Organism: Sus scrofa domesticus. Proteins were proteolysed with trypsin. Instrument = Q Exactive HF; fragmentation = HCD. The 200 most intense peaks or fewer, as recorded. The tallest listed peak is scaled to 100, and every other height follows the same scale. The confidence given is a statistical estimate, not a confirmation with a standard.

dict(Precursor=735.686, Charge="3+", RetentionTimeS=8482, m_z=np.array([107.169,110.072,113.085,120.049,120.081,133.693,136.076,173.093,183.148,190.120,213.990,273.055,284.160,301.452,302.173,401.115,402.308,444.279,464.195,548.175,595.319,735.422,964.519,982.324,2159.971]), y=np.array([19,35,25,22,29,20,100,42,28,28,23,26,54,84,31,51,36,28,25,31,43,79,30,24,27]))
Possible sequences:
1. C[Pyro-carbamidomethyl]EQFVEQHSLQLQSFVSR (0.40)
2. something else (0.60)
Measured neutral mass: 2204.036 Da
Peak labels: b3+ (401.12), y5+ (595.32), imm. H (110.07), b4+ (548.18), y8+ (964.52), imm. F (120.08), b2+ (273.06)